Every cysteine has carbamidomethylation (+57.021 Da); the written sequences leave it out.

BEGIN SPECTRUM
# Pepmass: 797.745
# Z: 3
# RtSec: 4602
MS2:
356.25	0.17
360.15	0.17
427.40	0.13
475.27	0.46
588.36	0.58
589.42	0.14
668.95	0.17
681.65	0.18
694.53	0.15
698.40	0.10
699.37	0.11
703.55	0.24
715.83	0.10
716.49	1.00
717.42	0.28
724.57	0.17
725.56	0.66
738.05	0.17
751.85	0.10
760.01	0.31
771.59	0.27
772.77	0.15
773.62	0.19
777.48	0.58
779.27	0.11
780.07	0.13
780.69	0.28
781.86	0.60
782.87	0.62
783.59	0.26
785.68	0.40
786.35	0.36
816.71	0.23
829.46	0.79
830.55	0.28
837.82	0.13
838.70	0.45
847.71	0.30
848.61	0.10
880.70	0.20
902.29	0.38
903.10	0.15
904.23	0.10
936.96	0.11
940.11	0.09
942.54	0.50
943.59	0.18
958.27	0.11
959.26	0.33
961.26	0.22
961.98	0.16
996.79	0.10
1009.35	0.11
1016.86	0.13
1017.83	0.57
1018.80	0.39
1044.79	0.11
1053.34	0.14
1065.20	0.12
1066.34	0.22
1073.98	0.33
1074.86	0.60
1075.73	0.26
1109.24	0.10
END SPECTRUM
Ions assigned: y3+ +NAR 360.15 | y4+ +D 475.27 | y5+ +I 588.36 | y6+ +Q 716.49 | y7+ +L 829.46 | y8+ +L 942.54 | y17++ 961.98 | y19++ +IL 1074.86 | b3+ +NQI 356.25 | b13++ 725.56 | b14++ +L 781.86 | b15++ +L 838.70 | b16++ +Q 902.29 | b17++ +I 959.26 | b19++ +DN 1073.98 | b20++ +A 1109.24 | y6-H2O+ 698.40 | y6-NH3+ 699.37 | b12++ or y12-H2O++ 668.95 | y5+ 13C 589.42 | y6+ 13C 717.42 | y7+ 13C 830.55 | y8+ 13C 943.59
Possible peptides:
1. NQILNLTTDNANILLQIDNAR with an aluminium ion in place of three protons (+23.958 Da) (unlocalised) (probable)
Protein's organism: Homo sapiens; Observed mass: 2390.213 Da

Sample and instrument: The sample originates from Homo sapiens. Sample details: strain: HEK293T; material: stress granule cores (cells); genotype: Halo-FLAG-G3BP1 expression; treatment: sodium arsenite stress then recovery, VL1 UV crosslinking; dose: 300 µM arsenite, 30 min; extract: anti-FLAG immunoprecipitation of G3BP1-proximal proteins. The digesting enzyme was trypsin. Fragmentation was carried out by CID, with LTQ Orbitrap as the instrument. Expect fragment mass errors of up to 0.5 m/z.